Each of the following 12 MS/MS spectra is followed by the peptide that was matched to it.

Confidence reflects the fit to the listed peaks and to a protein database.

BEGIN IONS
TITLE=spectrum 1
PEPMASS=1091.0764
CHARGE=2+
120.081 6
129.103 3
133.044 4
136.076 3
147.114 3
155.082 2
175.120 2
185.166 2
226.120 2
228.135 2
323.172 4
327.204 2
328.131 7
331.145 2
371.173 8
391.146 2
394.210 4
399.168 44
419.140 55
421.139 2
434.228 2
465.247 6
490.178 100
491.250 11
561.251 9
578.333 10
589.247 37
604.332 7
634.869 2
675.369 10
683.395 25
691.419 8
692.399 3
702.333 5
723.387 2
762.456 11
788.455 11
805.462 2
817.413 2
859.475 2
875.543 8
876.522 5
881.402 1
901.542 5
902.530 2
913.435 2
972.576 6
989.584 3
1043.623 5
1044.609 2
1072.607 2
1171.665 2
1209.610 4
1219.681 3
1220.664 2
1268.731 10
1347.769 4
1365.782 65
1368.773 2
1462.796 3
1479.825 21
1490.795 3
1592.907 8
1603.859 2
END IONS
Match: [-17.0265]-QFC[+57.0215]AVINPPQAAILAIGSAEK
How sure: 0.99
Modifications: cyclisation to pyroglutamate on the N-terminus and carbamidomethylation on C3; Theoretical neutral mass: 2180.1300 Da; Share of listed intensity explained: 76%; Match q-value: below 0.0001
Explained peaks: 120.081 is imm F; 129.103 is y1-H2O; 133.044 is imm C(cam); 147.114 is y1; 226.120 is int(PQ); 228.135 is int(IN); 323.172 is int(PPQ); 327.204 is int(VIN); 331.145 is int(C[+57.0215]AV); 391.146 is a3; 394.210 is int(PPQA); 419.140 is b3; 434.228 is y4; 465.247 is int(PPQAA); 490.178 is b4; 491.250 is y5; 561.251 is a5; 578.333 is int(PPQAAI); 589.247 is b5; 604.332 is y6; 634.869 is y13++; 675.369 is y7; 683.395 is y14++; 702.333 is b6; 788.455 is y8; 901.542 is y9; 913.435 is b8; 972.576 is y10; 1043.623 is y11; 1171.665 is y12; 1268.731 is y13; 1347.769 is y14-H2O; 1365.782 is y14; 1462.796 is y15-NH3; 1479.825 is y15; 1592.907 is y16

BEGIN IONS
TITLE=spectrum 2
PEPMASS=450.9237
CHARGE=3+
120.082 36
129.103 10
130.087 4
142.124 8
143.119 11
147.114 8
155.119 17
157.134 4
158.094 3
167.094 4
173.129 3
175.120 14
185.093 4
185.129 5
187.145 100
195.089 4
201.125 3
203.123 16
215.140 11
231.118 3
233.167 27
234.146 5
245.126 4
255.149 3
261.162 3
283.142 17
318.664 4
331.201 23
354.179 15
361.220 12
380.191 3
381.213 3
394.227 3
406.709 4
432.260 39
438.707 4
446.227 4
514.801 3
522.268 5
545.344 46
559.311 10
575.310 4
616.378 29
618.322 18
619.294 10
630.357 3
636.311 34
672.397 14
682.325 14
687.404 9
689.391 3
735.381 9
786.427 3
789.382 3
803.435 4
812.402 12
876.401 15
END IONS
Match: APGGAPANVAIAVSR
How sure: 0.99
Modifications: none; Theoretical neutral mass: 1349.7415 Da; Share of listed intensity explained: 35%; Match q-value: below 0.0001
Explained peaks: 158.094 is y1-NH3; 175.120 is y1; 245.126 is y2-NH3; 283.142 is b4; 354.179 is b5; 361.220 is y3; 432.260 is y4; 522.268 is b7; 545.344 is y5; 616.378 is y6; 619.294 is b8-NH3; 636.311 is b8; 735.381 is b9; 789.382 is b10-NH3

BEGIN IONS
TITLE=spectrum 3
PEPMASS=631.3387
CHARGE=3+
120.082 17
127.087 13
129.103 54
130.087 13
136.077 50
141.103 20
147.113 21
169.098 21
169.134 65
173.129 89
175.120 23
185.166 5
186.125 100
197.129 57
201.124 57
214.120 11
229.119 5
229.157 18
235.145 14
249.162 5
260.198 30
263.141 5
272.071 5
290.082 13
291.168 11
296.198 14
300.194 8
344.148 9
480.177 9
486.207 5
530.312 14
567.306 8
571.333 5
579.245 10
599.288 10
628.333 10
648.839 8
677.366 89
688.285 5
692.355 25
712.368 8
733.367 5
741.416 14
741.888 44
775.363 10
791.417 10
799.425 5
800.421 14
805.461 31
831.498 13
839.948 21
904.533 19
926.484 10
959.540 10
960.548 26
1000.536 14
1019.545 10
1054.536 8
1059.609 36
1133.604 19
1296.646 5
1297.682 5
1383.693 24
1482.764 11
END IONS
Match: NVPVVSYNDVKPYIER
How sure: 0.99
Modifications: none; Theoretical neutral mass: 1890.9840 Da; Share of listed intensity explained: 41%; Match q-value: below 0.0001
Explained peaks: 136.077 is imm Y; 175.120 is y1; 186.125 is a2; 214.120 is b2; 296.198 is int(VPV); 480.177 is int(SYND); 567.306 is y9++; 648.839 is y10++; 677.366 is y5; 692.355 is y11++; 733.367 is y12-NH3++; 741.888 is y12++; 791.417 is y13++; 805.461 is y6; 839.948 is y14++; 904.533 is y7; 1019.545 is y8; 1133.604 is y9; 1296.646 is y10; 1383.693 is y11; 1482.764 is y12

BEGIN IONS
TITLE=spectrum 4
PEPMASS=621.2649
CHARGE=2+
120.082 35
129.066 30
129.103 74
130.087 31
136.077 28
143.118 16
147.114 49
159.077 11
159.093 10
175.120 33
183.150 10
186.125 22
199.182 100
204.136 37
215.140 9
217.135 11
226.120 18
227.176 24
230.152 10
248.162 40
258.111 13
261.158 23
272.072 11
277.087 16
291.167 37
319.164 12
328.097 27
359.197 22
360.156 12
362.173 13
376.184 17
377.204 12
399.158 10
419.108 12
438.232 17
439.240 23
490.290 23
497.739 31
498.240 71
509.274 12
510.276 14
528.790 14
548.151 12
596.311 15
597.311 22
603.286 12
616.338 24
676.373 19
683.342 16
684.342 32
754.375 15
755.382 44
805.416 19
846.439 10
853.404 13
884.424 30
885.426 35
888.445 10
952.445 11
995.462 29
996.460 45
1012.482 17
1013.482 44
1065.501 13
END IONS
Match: EC[+57.0215]M[+15.9949]EWLETK
How sure: 0.99
Modifications: carbamidomethylation on C2 and oxidation on M3; Theoretical neutral mass: 1240.5104 Da; Share of listed intensity explained: 23%; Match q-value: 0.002
Explained peaks: 129.103 is y1-H2O; 130.087 is y1-NH3; 147.114 is y1; 159.093 is imm W; 230.152 is y2-H2O; 248.162 is y2; 272.072 is b2-H2O; 359.197 is y3-H2O; 377.204 is y3; 419.108 is b3-H2O; 490.290 is y4; 548.151 is b4-H2O; 676.373 is y5; 805.416 is y6; 952.445 is y7

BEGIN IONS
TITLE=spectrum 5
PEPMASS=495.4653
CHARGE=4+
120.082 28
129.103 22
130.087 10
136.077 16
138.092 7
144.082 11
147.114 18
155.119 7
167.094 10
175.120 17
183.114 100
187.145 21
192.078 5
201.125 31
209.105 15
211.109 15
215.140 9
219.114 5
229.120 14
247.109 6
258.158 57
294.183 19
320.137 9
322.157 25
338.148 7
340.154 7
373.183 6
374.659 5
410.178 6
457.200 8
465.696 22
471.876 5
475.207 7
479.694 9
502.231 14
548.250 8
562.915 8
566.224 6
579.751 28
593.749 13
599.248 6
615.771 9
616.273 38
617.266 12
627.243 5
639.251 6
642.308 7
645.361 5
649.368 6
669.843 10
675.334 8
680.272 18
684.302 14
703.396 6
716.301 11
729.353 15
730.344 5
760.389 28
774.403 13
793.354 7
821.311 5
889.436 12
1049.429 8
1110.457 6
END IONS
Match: [-17.0265]-QVEAHHFC[+57.0215]GHINEDM[+15.9949]R
How sure: 0.99
Modifications: cyclisation to pyroglutamate on the N-terminus, carbamidomethylation on C8 and oxidation on M15; Theoretical neutral mass: 1977.8210 Da; Share of listed intensity explained: 50%; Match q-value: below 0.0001; Protein: Oil body-associated protein 1A (OBAP1A, Q9ZVY7)
Explained peaks: 120.082 is imm F; 175.120 is y1; 183.114 is a2; 211.109 is b2; 258.158 is y2-CH4SO; 320.137 is int(EAH-H2O); 322.157 is y2; 338.148 is int(EAH); 340.154 is b3; 373.183 is y3-CH4SO; 457.200 is y7-NH3++; 471.876 is b12+++; 475.207 is int(EAHH); 502.231 is y4-CH4SO; 548.250 is b5; 566.224 is y4; 593.749 is b10++; 616.273 is y5-CH4SO; 639.251 is y10-NH3++; 680.272 is y5; 684.302 is y11-CH4SO++; 716.301 is y11++; 729.353 is y6-CH4SO; 793.354 is y6; 1049.429 is b9

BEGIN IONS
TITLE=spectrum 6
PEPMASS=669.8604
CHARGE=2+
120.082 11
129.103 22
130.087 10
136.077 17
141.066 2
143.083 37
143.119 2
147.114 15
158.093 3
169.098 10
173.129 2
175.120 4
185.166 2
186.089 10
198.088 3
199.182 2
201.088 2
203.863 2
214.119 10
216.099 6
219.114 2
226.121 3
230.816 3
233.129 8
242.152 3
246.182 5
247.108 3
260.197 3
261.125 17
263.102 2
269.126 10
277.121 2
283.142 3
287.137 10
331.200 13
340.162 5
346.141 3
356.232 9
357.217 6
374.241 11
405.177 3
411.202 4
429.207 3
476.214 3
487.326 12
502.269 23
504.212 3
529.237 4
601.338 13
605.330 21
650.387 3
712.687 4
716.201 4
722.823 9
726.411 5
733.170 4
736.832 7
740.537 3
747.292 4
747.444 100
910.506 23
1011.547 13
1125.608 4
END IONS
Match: AAANTYPYIQVK
How sure: 0.99
Modifications: none; Theoretical neutral mass: 1337.6980 Da; Share of listed intensity explained: 73%; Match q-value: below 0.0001
Explained peaks: 129.103 is y1-H2O; 130.087 is y1-NH3; 136.077 is imm Y; 143.083 is b2; 147.114 is y1; 158.093 is int(AN-CO); 186.089 is int(AN); 198.088 is int(NT-H2O); 214.119 is b3; 216.099 is int(NT); 233.129 is int(YP-CO); 242.152 is int(IQ); 246.182 is y2; 261.125 is int(YP); 269.126 is int(ANT-H2O); 287.137 is int(ANT); 356.232 is y3-H2O; 357.217 is y3-NH3; 374.241 is y3; 411.202 is b5-H2O; 429.207 is b5; 476.214 is int(NTYP); 487.326 is y4; 502.269 is int(PYIQ); 601.338 is int(PYIQV); 650.387 is y5; 747.444 is y6; 910.506 is y7; 1011.547 is y8; 1125.608 is y9

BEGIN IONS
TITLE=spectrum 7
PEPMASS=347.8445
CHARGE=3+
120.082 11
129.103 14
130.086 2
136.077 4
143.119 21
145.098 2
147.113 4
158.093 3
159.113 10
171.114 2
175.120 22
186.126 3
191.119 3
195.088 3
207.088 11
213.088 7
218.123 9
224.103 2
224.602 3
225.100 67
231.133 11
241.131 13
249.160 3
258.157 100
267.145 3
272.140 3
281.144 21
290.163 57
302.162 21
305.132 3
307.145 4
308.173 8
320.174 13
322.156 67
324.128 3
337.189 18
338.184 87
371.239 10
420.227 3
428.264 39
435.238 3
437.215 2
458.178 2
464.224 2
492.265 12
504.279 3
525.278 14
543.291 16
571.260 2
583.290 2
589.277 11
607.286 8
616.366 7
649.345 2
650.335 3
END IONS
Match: HSLPDGLM[+15.9949]R
How sure: 0.99
Modifications: oxidation on M8; Theoretical neutral mass: 1040.5073 Da; Share of listed intensity explained: 64%; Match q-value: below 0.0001
Explained peaks: 143.119 is int(GL-CO); 158.093 is y1-NH3; 171.114 is int(GL); 175.120 is y1; 207.088 is b2-H2O; 213.088 is int(PD); 218.123 is b4++; 225.100 is b2; 258.157 is y2-CH4SO; 305.132 is y2-NH3; 320.174 is b3-H2O; 322.156 is y2; 338.184 is b3; 428.264 is y4-CH4SO; 435.238 is b4; 492.265 is y4; 543.291 is y5-CH4SO; 589.277 is b6-H2O; 607.286 is b6

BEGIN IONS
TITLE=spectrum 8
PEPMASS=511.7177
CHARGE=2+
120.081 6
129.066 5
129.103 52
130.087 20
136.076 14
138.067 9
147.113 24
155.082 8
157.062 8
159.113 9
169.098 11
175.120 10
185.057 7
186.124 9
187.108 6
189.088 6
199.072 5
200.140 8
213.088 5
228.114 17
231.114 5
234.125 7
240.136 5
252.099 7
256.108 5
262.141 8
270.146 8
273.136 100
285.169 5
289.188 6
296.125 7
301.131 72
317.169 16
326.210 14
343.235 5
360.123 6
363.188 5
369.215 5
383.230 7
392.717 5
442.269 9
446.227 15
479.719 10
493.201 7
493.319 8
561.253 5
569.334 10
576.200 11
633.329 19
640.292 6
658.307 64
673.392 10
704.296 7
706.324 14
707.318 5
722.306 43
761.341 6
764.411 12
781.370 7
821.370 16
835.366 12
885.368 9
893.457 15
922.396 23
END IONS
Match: HYPDM[+15.9949]TDK
How sure: 0.99
Modifications: oxidation on M5; Theoretical neutral mass: 1021.4175 Da; Share of listed intensity explained: 56%; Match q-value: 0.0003
Explained peaks: 129.103 is y1-H2O; 130.087 is y1-NH3; 136.076 is imm Y; 147.113 is y1; 262.141 is y2; 273.136 is a2; 301.131 is b2; 360.123 is int(PDM[+15.9949]); 363.188 is y3; 446.227 is y4-CH4SO; 479.719 is precursor-CH4SO++; 493.201 is y4-NH3; 561.253 is y5-CH4SO; 576.200 is int(PDM[+15.9949]TD); 658.307 is y6-CH4SO; 704.296 is y6-H2O; 722.306 is y6; 821.370 is y7-CH4SO; 885.368 is y7

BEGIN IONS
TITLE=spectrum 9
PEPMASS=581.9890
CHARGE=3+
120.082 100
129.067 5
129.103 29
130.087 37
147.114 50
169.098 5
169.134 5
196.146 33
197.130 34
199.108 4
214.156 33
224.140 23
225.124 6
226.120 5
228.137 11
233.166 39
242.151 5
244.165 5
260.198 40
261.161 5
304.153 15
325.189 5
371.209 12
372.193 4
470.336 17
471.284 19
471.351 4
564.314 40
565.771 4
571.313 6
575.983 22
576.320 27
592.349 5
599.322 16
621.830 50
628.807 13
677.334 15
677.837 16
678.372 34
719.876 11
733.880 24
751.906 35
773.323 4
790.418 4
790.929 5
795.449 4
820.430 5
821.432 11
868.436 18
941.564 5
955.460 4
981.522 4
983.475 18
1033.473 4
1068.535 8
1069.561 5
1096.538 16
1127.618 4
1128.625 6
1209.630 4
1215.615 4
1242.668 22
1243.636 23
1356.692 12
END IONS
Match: QLFIDGEWREPILK
How sure: 0.99
Modifications: none; Theoretical neutral mass: 1742.9356 Da; Share of listed intensity explained: 68%; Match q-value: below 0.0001; Protein: Aminoaldehyde dehydrogenase ALDH10A8, chloroplastic (ALDH10A8, Q9S795)
Explained peaks: 120.082 is imm F; 129.103 is y1-H2O; 130.087 is y1-NH3; 147.114 is y1; 214.156 is a2; 224.140 is b2-H2O; 225.124 is b2-NH3; 233.166 is int(LF-CO); 242.151 is b2; 260.198 is y2; 261.161 is int(LF); 371.209 is b3-H2O; 372.193 is b3-NH3; 470.336 is y4; 471.284 is y7++; 564.314 is y9++; 575.983 is precursor-H2O+++; 576.320 is precursor-H2O+++ M+1; 599.322 is b5-H2O; 621.830 is y10++; 628.807 is b10-H2O++; 677.334 is b11-H2O++; 677.837 is b11-H2O++ M+1; 678.372 is y11++; 733.880 is b12-H2O++; 751.906 is y12++; 790.418 is b13-H2O++; 941.564 is y7; 1127.618 is y9

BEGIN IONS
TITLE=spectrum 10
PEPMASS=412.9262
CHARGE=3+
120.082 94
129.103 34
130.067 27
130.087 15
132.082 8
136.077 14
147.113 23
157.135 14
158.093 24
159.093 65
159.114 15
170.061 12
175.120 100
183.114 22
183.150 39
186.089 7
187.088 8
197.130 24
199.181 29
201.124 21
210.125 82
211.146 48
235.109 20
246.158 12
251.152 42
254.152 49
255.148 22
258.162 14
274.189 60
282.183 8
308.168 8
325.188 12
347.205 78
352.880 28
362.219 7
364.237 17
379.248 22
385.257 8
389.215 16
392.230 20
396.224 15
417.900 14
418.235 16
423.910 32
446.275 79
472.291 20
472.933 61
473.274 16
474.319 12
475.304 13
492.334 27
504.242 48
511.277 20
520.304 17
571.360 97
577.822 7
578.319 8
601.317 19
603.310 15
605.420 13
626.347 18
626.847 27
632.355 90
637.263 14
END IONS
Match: KLHLIWVTAR
How sure: 0.99
Modifications: none; Theoretical neutral mass: 1235.7503 Da; Share of listed intensity explained: 30%; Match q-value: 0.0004
Explained peaks: 158.093 is y1-NH3; 159.093 is imm W; 175.120 is y1; 246.158 is y2; 308.168 is y5-NH3++; 347.205 is y3; 362.219 is b3-NH3; 364.237 is int(LHL); 379.248 is b3; 446.275 is y4; 474.319 is b4-H2O; 475.304 is b4-NH3; 492.334 is b4; 605.420 is b5; 632.355 is y5

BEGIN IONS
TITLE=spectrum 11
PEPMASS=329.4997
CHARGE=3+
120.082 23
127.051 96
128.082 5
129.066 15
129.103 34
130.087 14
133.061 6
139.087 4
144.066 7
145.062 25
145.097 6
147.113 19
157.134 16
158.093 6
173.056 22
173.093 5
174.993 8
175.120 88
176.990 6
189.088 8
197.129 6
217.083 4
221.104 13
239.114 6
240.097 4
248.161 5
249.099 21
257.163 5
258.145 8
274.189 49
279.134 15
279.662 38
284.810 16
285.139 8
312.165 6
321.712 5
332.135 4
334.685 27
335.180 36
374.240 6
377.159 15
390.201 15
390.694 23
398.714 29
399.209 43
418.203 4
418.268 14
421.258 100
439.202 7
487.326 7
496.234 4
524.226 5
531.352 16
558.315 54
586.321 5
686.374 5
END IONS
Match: GDQQHFVR
How sure: 0.99
Modifications: none; Theoretical neutral mass: 985.4730 Da; Share of listed intensity explained: 47%; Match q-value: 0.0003
Explained peaks: 120.082 is imm F; 145.062 is a2; 158.093 is y1-NH3; 173.056 is b2; 175.120 is y1; 257.163 is y2-NH3; 274.189 is y2; 279.662 is y4++; 335.180 is y5-NH3++; 399.209 is y6-NH3++; 421.258 is y3; 558.315 is y4; 686.374 is y5

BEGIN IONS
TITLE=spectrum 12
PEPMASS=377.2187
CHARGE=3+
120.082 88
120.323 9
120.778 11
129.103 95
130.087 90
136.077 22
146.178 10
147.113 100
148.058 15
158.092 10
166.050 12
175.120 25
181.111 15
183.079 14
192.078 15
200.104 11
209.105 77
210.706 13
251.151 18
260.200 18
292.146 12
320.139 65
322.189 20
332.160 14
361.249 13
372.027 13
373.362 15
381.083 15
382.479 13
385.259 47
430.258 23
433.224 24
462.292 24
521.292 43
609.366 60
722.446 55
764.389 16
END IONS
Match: AQAHLFTTIK
How sure: 0.99
Modifications: none; Theoretical neutral mass: 1128.6291 Da; Share of listed intensity explained: 67%; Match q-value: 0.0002
Explained peaks: 120.082 is imm F; 129.103 is y1-H2O; 130.087 is y1-NH3; 147.113 is y1; 181.111 is int(AH-CO); 183.079 is b2-NH3; 200.104 is b2; 209.105 is int(AH); 251.151 is int(HL); 260.200 is y2; 322.189 is int(AHL); 361.249 is y3; 430.258 is y7++; 462.292 is y4; 521.292 is b5; 609.366 is y5; 722.446 is y6

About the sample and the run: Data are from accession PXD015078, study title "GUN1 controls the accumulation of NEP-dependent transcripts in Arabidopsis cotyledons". The analysed material came from Arabidopsis thaliana. The proteins had been digested by trypsin. The mass spectrometer used for acquisition was Q Exactive.